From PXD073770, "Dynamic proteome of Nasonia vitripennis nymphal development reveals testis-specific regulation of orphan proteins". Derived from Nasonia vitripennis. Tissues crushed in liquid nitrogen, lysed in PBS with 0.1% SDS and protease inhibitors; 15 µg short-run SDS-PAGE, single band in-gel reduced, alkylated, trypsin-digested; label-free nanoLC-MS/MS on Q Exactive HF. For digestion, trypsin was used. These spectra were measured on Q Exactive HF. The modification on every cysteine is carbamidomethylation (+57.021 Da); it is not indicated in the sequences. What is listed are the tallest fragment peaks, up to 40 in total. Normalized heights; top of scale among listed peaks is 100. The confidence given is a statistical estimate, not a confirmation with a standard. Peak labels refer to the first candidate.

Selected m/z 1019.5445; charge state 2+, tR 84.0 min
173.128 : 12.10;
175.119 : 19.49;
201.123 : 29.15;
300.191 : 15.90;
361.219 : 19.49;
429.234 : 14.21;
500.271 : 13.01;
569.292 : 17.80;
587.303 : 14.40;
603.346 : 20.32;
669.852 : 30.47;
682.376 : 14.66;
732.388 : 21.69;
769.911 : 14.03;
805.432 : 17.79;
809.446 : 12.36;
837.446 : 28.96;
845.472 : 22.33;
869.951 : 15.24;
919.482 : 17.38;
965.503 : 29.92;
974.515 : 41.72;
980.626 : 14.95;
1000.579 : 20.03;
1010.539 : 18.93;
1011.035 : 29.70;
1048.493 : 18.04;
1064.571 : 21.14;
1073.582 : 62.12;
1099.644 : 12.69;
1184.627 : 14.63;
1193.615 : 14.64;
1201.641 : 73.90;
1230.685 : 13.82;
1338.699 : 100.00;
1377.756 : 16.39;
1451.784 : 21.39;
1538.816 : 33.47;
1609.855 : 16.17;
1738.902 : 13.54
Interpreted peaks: 175.119 [y1] | 361.219 [y3] | 603.346 [y5] | 732.388 [y6] | 845.472 [y7] | 974.515 [y8] | 1073.582 [y9] | 1201.641 [y10] | 1338.699 [y11] | 669.852 [y11(2+)] | 1451.784 [y12] | 1538.816 [y13] | 769.911 [y13(2+)] | 1609.855 [y14] | 805.432 [y14(2+)] | 1738.902 [y15] | 869.951 [y15(2+)] | 919.482 [y16(2+)] | 201.123 [b2] | 300.191 [b3] | 429.234 [b4] | 500.271 [b5] | 587.303 [b6] | 837.446 [b8] | 965.503 [b9] | 1064.571 [b10] | 1193.615 [b11] | 569.292 [b6-18] | 682.376 [b7-18] | 173.128 [a2] | 809.446 [a8] | 1010.539 [prec-18(2+)] | 1011.035 [prec-17(2+)]
Peptide matches:
#1 SLVEASLHQVEIEIESVR, probability 0.99
Mods: none
Calculated monoisotopic mass: 2037.0742 Da
Precursor mass error: +0.1 ppm